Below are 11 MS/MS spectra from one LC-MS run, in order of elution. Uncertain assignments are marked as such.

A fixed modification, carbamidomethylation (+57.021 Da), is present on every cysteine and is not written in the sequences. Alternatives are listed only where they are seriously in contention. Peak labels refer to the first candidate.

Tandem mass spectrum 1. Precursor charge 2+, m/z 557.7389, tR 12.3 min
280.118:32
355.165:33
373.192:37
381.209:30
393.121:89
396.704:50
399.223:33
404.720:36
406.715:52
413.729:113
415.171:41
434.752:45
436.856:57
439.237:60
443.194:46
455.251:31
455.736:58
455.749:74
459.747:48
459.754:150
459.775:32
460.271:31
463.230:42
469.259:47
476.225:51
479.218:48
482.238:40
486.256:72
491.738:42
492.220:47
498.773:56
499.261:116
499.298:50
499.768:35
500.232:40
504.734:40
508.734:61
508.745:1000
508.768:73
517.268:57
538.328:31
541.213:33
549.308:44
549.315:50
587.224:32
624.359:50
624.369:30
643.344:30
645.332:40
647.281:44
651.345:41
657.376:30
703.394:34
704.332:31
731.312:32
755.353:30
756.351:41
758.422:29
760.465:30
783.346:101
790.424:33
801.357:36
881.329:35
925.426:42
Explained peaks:
624.369,y6
881.329,b7
393.121,b3-H3PO4
587.224,b5-H3PO4
783.346,b7-H3PO4
508.745,p-H3PO4++
Peptide: S(+79.97)RS(+79.97)PPPVSK, probability 75%; else S(+79.97)RSPPPVS(+79.97)K, probability 5%; else SRS(+79.97)PPPVS(+79.97)K, probability 5%
The site of the modification is ambiguous.
Protein match: Serine/arginine-rich splicing factor 2 (SRSF2, Q01130)

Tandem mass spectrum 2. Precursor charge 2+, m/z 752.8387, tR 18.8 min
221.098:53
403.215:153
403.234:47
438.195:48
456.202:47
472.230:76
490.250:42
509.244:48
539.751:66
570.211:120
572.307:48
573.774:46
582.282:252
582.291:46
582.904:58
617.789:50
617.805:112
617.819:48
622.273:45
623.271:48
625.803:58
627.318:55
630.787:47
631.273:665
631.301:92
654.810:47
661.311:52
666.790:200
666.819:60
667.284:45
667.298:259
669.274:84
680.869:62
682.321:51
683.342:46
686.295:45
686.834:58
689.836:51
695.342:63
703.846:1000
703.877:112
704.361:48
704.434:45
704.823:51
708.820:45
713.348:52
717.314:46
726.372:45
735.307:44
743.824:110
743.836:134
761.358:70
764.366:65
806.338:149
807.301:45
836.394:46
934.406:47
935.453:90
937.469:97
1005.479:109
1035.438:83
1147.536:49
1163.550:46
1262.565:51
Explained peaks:
403.215,y3
570.211,y4
669.274,y5
806.338,y6
934.406,y7
1035.438,y8
630.787,y10++
472.230,y4-H3PO4
937.469,y8-H3PO4
622.273,y10-NH3++
743.824,p-NH3++
Peptide: ATAPQTQHVS(+79.97)PMR picked at isotope +1, probability 85%
Modifications: phosphorylation on S10

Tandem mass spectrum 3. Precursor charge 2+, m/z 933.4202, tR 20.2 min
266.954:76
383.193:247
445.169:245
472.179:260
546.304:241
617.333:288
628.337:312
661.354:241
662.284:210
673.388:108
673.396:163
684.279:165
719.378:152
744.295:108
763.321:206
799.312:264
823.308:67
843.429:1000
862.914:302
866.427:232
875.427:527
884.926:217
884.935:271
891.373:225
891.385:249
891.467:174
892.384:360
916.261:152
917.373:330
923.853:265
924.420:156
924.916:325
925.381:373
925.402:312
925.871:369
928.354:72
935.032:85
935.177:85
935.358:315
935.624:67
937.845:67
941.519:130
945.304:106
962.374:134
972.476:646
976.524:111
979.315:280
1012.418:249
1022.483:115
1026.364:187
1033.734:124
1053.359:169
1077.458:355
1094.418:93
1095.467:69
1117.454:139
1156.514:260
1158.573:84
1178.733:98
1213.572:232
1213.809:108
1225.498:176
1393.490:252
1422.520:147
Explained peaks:
673.388,y6
661.354,b7
925.402,b9
1095.467,b11-H3PO4
924.420,p-H2O++
924.916,p-NH3++
Peptide: KTSGLSSS(+79.97)PS(+79.97)TPTQVTK, probability 20%; else KTSGLSSSPS(+79.97)T(+79.97)PTQVTK, probability 10%; else KTSGLSSS(+79.97)PST(+79.97)PTQVTK, probability 10%
The site of the modification is ambiguous.

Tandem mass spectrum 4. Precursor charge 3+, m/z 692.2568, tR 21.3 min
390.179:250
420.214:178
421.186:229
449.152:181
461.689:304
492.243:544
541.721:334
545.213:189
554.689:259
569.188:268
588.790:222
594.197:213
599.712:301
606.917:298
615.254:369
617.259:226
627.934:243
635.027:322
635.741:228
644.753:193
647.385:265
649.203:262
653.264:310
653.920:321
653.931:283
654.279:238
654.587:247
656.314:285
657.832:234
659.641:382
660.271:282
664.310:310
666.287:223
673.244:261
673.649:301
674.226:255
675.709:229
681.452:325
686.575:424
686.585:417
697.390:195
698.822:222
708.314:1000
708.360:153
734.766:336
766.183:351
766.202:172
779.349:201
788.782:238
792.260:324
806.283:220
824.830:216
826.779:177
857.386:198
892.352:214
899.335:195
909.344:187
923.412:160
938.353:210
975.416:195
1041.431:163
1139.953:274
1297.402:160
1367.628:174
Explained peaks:
492.243,y4
708.314,y6
779.349,y7
390.179,y7++
792.260,b13++
461.689,y8-NH3++
857.386,b8-H3PO4
599.712,b10-H3PO4++
675.709,b11-NH3++
826.779,b14-H2O++
686.575,p-NH3+++
Peptide: KS(+79.97)PSSDSWT(+79.97)CADTSTER, probability 35%; else KSPSSDS(+79.97)WT(+79.97)CADTSTER, probability 10%; else KSPSS(+79.97)DSWT(+79.97)CADTSTER, probability 10%; else KSPS(+79.97)SDSWT(+79.97)CADTSTER, probability 10%
The site of the modification is ambiguous.

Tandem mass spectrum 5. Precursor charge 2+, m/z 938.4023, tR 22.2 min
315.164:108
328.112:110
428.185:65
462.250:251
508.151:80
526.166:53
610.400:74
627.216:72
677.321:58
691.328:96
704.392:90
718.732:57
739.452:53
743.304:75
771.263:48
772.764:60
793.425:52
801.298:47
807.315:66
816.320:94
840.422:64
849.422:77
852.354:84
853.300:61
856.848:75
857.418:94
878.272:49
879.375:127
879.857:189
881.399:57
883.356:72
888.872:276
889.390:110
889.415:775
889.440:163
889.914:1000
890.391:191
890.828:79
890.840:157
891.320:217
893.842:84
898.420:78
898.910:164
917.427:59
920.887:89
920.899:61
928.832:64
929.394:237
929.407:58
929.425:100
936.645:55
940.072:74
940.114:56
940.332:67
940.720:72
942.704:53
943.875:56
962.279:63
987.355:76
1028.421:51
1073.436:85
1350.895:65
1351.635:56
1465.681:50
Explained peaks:
462.250,y4
704.392,y6
1465.681,y14
526.166,b4
627.216,b5
771.263,b7
428.185,b4-H3PO4
508.151,b4-H2O
807.315,b15-NH3++
856.848,b16-NH3++
889.415,p-H3PO4++
929.394,p-H2O++
889.914,p-H3PO4++ M+1
Peptide: RS(+79.97)SDTSGNEASEIESVK, probability 50%; else RSS(+79.97)DTSGNEASEIESVK, probability 35%
The site of the modification is ambiguous.
Protein match: Centromere protein U (CENPU, Q71F23)

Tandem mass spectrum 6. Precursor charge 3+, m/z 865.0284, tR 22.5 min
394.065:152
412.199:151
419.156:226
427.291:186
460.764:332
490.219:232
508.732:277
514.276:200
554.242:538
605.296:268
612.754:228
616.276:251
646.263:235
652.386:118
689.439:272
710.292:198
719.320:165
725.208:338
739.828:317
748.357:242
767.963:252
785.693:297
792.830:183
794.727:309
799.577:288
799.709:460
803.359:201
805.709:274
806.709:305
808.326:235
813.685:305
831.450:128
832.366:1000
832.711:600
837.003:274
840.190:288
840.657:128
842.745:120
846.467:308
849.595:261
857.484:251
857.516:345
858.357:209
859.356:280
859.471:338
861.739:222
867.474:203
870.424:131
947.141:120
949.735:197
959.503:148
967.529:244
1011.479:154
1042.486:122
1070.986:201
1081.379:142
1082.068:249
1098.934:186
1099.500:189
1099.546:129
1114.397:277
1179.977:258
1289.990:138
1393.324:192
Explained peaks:
719.320,y6
554.242,y9++
652.386,b6
867.474,b8
808.326,b14++
646.263,y11-H3PO4++
832.366,p-H3PO4+++
859.356,p-NH3+++
Peptide: AVRPEVNTVAS(+79.97)S(+79.97)DEVCDGDREK, probability 85%
Modifications: phosphorylation on S11 and phosphorylation on S12
Protein match: Lysine-specific demethylase PHF2 (PHF2, O75151)

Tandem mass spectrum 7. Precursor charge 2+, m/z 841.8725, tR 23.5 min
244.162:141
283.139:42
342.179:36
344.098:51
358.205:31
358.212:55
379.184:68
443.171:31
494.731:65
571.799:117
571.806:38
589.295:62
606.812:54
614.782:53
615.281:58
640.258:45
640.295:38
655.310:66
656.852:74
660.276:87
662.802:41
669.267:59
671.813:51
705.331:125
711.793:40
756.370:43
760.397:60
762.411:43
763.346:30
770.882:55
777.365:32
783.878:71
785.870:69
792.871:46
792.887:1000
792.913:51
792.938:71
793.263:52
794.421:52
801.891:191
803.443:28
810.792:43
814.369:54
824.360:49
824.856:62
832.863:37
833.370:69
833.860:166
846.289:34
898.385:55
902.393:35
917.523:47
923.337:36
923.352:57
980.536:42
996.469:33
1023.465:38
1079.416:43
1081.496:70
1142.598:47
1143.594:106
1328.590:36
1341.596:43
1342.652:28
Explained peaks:
244.162,y2
358.212,y3
760.397,y7
1142.598,y10
571.799,y10++
655.310,y11++
923.337,b8
589.295,y5-NH3
443.171,b5-H3PO4
669.267,b7-H3PO4
1341.596,b13-H3PO4
711.793,b13-NH3++
792.887,p-H3PO4++
832.863,p-H2O++
833.370,p-NH3++
Peptide: GGCVS(+79.97)PERGPTFNPK, probability 90%
Modifications: phosphorylation on S5
Protein match: Zinc finger protein 777 (ZNF777, Q9ULD5)

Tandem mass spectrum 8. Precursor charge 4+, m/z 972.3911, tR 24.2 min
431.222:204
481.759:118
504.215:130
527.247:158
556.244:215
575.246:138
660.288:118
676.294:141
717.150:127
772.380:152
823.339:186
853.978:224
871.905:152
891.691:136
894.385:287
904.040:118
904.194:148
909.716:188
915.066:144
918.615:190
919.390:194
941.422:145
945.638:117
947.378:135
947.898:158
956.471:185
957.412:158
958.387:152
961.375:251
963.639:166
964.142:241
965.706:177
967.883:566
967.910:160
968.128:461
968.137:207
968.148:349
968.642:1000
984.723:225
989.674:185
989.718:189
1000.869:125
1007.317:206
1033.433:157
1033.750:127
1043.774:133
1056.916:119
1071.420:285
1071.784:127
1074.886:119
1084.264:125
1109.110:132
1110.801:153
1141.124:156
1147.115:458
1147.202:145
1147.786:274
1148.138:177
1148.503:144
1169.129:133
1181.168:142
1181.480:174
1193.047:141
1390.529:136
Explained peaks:
431.222,y8++
904.040,y24+++
989.718,y26+++
1147.115,y30+++
918.615,y32++++
676.294,b7
947.898,p-H3PO4++++
967.883,p-H2O++++
968.128,p-NH3++++
968.137,p-H2O++++ M+1
Peptide: GGTMTDLDEQEDES(+79.97)METTGKDEDENSTGNKGEQTK, probability 15%; else GGTMTDLDEQEDESMETTGKDEDENS(+79.97)TGNKGEQTK, probability 15%; else GGTMTDLDEQEDESMETTGKDEDENSTGNKGEQT(+79.97)K, probability 10%; else GGTMTDLDEQEDESMETTGKDEDENST(+79.97)GNKGEQTK, probability 10%
The site of the modification is ambiguous.

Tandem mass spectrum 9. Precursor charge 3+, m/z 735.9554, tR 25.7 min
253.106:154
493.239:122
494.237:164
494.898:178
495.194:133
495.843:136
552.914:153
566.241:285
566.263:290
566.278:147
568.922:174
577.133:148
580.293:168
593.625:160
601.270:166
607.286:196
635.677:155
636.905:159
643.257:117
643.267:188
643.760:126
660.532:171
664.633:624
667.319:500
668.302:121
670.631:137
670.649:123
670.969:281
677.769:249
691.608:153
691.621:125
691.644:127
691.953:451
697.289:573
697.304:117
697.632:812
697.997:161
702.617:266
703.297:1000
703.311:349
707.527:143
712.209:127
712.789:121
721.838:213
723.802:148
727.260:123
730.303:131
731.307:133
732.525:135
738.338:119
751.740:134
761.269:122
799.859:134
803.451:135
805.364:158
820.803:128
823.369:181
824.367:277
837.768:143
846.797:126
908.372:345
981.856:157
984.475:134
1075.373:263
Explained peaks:
493.239,y4
607.286,y5
908.372,y8
1075.373,y9
643.257,y11++
820.803,y14++
566.263,b5
667.319,b6
566.241,b10++
677.769,y12-H3PO4++
761.269,y13-H2O++
823.369,b8-H3PO4
727.260,b13-NH3++
703.297,p-H3PO4+++
643.760,y11++ M+1
Peptide: HNSNITSS(+79.97)PLS(+79.97)GDENNMTK, probability 85%; else HNSNITS(+79.97)SPLS(+79.97)GDENNMTK, probability 5%
The site of the modification is ambiguous.
Modifications: phosphorylation on S8 and phosphorylation on S11
Protein match: Rho GTPase-activating protein 11A (ARHGAP11A, Q6P4F7)

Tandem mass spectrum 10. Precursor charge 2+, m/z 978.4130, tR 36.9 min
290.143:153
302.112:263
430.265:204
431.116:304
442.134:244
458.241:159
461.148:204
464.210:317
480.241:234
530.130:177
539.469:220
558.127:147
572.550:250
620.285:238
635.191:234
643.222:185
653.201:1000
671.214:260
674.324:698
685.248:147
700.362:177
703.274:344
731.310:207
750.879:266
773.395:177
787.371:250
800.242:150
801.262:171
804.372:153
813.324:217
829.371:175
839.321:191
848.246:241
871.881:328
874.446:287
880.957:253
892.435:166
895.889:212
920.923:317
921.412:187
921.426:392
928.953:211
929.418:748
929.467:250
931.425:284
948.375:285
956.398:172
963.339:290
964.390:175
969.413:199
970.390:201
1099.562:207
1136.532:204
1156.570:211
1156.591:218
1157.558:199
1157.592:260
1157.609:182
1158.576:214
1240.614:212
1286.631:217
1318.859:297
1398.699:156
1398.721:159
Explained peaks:
674.324,y5
773.395,y6
874.446,y7
1099.562,y9
1156.570,y10
1398.699,y12
558.127,b4
671.214,b5
800.242,b6
653.201,b5-H2O
530.130,a4
929.418,p-H3PO4++
969.413,p-H2O++
Peptide: S(+79.97)CETLEGPQTVDTWPR, probability 80%; else SCET(+79.97)LEGPQTVDTWPR, probability 10%
The site of the modification is ambiguous.
Protein match: SAM and SH3 domain-containing protein 1 (SASH1, O94885)

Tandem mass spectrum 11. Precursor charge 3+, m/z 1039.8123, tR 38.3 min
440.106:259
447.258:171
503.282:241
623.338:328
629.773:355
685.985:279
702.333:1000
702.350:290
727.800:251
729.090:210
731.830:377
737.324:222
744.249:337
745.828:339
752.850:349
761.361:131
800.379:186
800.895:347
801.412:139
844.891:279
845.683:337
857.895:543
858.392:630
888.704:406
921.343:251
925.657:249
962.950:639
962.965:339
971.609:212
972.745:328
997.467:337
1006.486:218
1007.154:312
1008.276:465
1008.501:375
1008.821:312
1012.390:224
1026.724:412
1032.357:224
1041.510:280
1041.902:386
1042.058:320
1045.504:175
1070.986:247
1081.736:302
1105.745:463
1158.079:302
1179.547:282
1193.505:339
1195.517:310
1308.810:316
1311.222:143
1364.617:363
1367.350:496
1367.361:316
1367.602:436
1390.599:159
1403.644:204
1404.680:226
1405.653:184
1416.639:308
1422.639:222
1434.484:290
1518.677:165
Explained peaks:
503.282,y4
761.361,y6
1193.505,y10
1403.644,y12
702.333,y12++
800.379,y14++
1422.639,y26++
1518.677,b15
857.895,b17++
962.950,b19++
1006.486,b20++
1070.986,b21++
1364.617,b26++
997.467,b20-H2O++
1007.154,p-H3PO4+++
623.338,int. PVPISE
858.392,b17++ M+1
Peptide: SSVSDAPVHIT(+79.97)ASGEPVPISEESEELDQK, probability 40%; else SSVSDAPVHITAS(+79.97)GEPVPISEESEELDQK, probability 20%; else SSVS(+79.97)DAPVHITASGEPVPISEESEELDQK, probability 15%; else S(+79.97)SVSDAPVHITASGEPVPISEESEELDQK, probability 10%
The site of the modification is ambiguous.
Protein match: Chromodomain-helicase-DNA-binding protein 1 (CHD1, O14646)

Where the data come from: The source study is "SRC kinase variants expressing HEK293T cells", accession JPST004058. The sample under study is from Homo sapiens. Sample details: strain: HEK293T; material: cell lysate; extract: TiO2 phosphopeptide enrichment; genotype: GFP only (control). Digest: trypsin.